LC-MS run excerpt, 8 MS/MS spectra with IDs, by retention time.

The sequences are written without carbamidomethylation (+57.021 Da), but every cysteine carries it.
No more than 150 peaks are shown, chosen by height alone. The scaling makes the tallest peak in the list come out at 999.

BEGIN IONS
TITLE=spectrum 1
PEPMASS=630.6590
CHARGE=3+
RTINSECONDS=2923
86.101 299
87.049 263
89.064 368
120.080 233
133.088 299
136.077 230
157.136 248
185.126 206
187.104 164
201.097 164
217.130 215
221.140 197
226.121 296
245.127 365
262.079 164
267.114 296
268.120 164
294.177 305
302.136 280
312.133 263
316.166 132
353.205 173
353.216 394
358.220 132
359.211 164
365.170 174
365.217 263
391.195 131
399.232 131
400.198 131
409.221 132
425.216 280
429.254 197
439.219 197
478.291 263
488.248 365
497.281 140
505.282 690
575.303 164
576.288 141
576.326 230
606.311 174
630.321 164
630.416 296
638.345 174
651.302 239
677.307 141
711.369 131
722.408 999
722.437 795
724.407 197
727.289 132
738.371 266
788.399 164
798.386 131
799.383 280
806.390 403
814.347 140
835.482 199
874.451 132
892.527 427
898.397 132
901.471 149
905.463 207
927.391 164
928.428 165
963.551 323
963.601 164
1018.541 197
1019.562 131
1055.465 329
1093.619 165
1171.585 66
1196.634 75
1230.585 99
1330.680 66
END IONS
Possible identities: {"ILM[+15.9949]NYFEAGLPFLAFK": "strong, 90%"}
Assigned peaks:
722.44,y(6)
892.53,y(8)
488.25,b(4)
1055.47,b(9)
963.55,y(9)
294.18,y(2)
365.22,y(3)
120.08,imm(F)
136.08,imm(Y)
353.21,y(6)-17^2
798.39,b(6)

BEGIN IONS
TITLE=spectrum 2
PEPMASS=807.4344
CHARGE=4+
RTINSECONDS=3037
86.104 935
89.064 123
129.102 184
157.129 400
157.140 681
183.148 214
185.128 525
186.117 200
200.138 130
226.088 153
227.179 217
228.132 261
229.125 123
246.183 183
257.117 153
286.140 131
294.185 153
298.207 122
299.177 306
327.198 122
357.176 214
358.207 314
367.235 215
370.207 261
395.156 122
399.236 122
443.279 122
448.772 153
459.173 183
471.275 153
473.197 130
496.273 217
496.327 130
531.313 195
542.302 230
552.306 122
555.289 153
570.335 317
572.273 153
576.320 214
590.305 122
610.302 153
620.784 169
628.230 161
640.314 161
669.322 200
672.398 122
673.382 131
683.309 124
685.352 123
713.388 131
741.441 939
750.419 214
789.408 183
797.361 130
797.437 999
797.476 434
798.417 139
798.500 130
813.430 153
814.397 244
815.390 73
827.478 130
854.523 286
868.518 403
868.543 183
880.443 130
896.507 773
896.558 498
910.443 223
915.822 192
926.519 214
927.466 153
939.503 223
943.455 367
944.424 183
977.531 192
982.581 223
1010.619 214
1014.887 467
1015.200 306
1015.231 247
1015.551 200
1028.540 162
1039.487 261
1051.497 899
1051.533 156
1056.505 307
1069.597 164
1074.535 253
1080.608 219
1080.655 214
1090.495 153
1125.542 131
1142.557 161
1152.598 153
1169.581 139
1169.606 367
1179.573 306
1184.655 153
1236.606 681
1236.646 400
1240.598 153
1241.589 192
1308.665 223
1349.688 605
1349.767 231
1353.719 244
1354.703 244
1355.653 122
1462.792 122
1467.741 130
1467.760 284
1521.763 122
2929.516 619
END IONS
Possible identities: {"AILNALENLKDDEVLLILGKGDENTQIFK": "strong, 90%"}
Assigned peaks:
1051.50,y(9)
1236.61,y(11)
2929.52,y(26)
1349.69,y(12)
185.13,b(2)
1014.89,y(27)^3
750.42,y(6)
1080.66,b(10)
129.10,y(1)-18
294.19,y(2)
610.30,y(11)-17^2
298.21,b(3)
590.31,y(10)^2
1462.79,y(13)
1521.76,b(14)-17

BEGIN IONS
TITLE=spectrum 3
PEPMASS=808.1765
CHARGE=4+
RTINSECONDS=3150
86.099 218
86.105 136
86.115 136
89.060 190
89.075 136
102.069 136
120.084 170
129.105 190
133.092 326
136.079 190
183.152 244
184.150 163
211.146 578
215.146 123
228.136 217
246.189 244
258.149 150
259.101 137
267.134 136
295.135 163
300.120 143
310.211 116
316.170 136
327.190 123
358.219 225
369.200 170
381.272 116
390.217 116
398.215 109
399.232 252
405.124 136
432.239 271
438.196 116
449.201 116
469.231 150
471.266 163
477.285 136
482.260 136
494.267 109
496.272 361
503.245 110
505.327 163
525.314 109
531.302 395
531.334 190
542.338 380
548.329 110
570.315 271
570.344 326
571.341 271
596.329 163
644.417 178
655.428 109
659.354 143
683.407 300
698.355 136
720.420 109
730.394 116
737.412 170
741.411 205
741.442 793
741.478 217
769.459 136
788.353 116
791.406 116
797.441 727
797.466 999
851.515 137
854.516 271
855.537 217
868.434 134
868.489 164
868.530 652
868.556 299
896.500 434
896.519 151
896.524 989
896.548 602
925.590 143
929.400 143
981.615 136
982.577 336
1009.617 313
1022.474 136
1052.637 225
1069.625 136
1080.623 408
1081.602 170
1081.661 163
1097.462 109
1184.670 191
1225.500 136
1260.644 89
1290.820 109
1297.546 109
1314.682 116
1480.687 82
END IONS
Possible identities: {"RSGGIVIGGVIAPIFFATCEDSGALPIVADVK": "strong, 90%"}
Assigned peaks:
797.47,b(9)
896.52,b(10)
741.44,y(7)
868.53,a(10)
531.30,y(5)
542.34,a(6)
496.27,int(PIVAD)
982.58,y(10)
570.34,b(6)
1009.62,b(11)
683.41,b(7)
432.24,y(4)
854.52,y(8)
399.23,b(9)^2
86.10,imm(L/I)
1184.67,y(12)
471.27,b(5)
769.46,a(9)
981.62,a(11)
1069.63,y(11)
310.21,int(PIV)

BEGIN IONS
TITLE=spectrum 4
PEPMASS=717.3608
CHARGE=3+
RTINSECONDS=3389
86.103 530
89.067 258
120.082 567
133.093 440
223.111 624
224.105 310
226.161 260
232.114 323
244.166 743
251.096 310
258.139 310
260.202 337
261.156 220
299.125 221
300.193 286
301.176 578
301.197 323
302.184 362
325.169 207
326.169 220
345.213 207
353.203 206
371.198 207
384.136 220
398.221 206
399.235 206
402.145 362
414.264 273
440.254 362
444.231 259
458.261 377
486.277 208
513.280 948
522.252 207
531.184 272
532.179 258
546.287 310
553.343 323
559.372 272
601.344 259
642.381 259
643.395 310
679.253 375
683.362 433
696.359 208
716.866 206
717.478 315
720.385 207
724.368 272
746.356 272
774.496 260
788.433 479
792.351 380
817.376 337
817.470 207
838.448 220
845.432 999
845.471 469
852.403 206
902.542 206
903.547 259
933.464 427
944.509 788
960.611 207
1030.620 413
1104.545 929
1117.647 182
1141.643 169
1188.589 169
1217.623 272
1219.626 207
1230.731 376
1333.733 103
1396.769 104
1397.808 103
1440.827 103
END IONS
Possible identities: {"SYLNLENVLCVGGSWLTPK": "strong, 90%"}
Assigned peaks:
845.43,y(8)
1104.55,y(10)
944.51,y(9)
244.17,y(2)
223.11,a(2)
788.43,y(7)
933.46,b(8)
817.38,b(7)-17
1217.62,y(11)
345.21,y(3)
1188.59,b(10)-18

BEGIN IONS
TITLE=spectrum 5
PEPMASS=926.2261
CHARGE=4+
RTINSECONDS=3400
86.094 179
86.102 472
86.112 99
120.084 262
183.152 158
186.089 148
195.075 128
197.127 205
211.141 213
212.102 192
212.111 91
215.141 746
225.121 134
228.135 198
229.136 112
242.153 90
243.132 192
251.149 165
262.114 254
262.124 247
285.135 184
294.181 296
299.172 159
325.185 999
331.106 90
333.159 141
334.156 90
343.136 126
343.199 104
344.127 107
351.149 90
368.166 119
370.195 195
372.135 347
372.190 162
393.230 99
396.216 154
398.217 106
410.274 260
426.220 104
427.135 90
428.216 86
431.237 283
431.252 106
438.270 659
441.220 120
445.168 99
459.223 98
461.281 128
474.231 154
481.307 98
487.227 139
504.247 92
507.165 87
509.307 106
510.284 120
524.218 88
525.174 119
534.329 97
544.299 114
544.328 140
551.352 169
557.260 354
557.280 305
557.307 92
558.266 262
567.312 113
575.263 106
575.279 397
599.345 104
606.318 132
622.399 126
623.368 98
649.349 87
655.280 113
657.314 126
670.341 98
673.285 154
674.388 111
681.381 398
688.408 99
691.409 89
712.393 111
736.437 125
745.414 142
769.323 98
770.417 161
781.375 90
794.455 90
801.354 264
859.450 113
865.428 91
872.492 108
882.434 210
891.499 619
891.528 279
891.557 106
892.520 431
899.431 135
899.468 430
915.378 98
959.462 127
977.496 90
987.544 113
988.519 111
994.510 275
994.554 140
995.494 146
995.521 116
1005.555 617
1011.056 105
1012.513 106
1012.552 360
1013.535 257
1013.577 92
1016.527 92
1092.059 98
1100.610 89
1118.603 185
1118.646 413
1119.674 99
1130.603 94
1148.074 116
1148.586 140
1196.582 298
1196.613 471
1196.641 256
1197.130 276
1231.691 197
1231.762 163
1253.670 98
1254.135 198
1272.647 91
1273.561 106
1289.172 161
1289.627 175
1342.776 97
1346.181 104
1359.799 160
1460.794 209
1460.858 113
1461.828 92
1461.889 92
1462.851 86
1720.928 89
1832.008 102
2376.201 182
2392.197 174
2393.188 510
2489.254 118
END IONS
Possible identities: {"EIFNAPLNIIANPNCSTIQMTQILNPLHLHFK": "very strong, 99%"}
Assigned peaks:
325.19,int(PLN)
215.14,a(2)
438.27,int(PLNI)
1005.56,y(8)
1196.61,y(20)^2
899.47,b(8)
1118.65,y(9)
681.38,y(5)
575.28,b(5)
1012.55,b(9)
372.14,int(PNC)
557.28,b(5)-18
294.18,y(2)
431.24,y(3)
891.53,y(7)
120.08,imm(F)
882.43,b(8)-17
243.13,b(2)
86.09,imm(L/I)
2392.20,y(20)
551.35,int(PLNII)
372.19,b(3)-18
1289.17,y(22)^2
1359.80,y(11)
299.17,int(IAN)
745.41,int(PLHLHF)
544.33,y(4)
994.55,b(9)-18
487.23,b(4)-17
225.12,b(2)-18
2489.25,y(21)-17
1148.07,y(19)^2
1460.86,y(12)
988.52,y(8)-17
398.22,int(LHF)
1011.06,y(17)^2
343.20,int(TIQ)
1342.78,y(11)-17
504.25,b(4)
794.46,y(6)

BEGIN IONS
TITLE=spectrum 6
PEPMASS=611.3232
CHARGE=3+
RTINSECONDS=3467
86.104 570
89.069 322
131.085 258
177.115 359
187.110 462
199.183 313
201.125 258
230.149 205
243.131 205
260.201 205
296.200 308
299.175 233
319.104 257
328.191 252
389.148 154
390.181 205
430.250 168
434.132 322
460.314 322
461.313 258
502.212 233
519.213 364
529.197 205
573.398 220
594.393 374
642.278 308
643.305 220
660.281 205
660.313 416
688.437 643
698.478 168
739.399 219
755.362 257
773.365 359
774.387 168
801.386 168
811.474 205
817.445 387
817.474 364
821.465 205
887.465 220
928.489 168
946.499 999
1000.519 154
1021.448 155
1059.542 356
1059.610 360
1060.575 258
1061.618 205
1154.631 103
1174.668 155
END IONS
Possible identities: {"SACDILLLEEDLSLLK": "very strong, 99%"}
Assigned peaks:
946.50,y(8)
688.44,y(6)
660.31,b(6)
817.47,y(7)
1059.61,y(9)
460.31,y(4)
434.13,b(4)
319.10,b(3)
755.36,b(7)-18
573.40,y(5)
260.20,y(2)
928.49,y(8)-18
389.15,int(CDI)

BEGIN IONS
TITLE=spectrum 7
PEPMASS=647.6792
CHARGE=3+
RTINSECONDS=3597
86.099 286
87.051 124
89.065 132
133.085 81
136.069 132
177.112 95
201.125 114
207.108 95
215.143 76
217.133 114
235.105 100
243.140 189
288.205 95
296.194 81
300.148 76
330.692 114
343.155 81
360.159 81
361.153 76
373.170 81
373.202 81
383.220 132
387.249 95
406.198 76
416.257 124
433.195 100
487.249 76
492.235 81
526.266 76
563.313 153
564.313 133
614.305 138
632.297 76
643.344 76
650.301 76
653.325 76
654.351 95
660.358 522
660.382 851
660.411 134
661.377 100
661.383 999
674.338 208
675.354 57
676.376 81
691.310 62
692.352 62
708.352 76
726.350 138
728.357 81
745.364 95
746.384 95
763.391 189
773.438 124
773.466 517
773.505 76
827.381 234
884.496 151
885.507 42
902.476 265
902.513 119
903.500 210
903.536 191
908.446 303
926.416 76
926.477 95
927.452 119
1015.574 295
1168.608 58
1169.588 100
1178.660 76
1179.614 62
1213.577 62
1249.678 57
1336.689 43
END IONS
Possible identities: {"LSLSFGSAYIELPFQIR": "very strong, 99%"}
Assigned peaks:
660.38,y(5)
660.36,y(11)-17^2
773.47,y(6)
908.45,b(9)-18
1015.57,y(8)
86.10,imm(L/I)
674.34,b(7)-18
763.39,b(8)
884.50,y(7)-18
416.26,y(3)
902.51,y(7)
201.13,b(2)
330.69,y(5)^2
288.21,y(2)
926.48,b(9)
296.19,b(3)-18
643.34,y(5)-17
406.20,int(YIE)
1178.66,y(9)
692.35,b(7)
1168.61,b(11)
1249.68,y(10)

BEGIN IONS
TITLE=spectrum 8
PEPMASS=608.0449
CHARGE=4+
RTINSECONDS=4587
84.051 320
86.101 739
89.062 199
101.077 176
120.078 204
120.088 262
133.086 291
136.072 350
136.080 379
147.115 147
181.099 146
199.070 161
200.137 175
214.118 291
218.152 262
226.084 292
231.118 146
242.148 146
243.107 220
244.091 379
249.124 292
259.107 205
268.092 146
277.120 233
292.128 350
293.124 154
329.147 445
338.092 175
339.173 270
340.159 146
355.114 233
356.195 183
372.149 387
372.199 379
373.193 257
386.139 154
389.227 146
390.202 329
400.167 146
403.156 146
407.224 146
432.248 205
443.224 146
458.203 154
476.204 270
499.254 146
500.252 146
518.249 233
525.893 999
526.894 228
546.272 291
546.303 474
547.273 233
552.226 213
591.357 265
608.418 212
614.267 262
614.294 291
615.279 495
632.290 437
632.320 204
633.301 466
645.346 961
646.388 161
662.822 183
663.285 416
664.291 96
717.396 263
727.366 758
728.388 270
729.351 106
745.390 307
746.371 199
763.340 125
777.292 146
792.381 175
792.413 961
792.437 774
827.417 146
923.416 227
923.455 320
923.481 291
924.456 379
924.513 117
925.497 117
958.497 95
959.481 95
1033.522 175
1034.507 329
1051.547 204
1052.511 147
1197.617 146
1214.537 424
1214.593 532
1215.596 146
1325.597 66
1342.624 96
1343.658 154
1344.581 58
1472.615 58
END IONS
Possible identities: {"EFLQNLVNEQYQMFVNDVAK": "very strong, 99%"}
Assigned peaks:
645.35,y(6)
792.41,y(7)
727.37,b(6)-18
1214.59,y(10)
615.28,b(5)-17
329.15,int(VND)
372.15,int(NEQ)
372.20,b(3)-18
390.20,b(3)
1034.51,y(9)-17
923.46,y(8)
745.39,b(6)
249.12,a(2)
614.29,b(5)-18
717.40,a(6)
218.15,y(2)
277.12,b(2)
259.11,b(2)-18
432.25,y(4)
120.08,imm(F)
1051.55,y(9)
356.20,int(LQN)
662.82,y(11)-18^2
200.14,y(2)-18
1033.52,y(9)-18
147.12,y(1)
1215.60,y(10) 13C
500.25,b(4)-18
827.42,b(7)-17
1342.62,y(11)
958.50,b(8)
1325.60,y(11)-17

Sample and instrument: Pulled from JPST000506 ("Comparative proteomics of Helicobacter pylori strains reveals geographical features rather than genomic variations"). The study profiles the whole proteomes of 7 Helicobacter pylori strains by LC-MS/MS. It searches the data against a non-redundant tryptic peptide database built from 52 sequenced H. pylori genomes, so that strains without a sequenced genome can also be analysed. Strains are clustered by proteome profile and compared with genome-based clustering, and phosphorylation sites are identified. The sample: organism: Helicobacter pylori. The digestion used trypsin.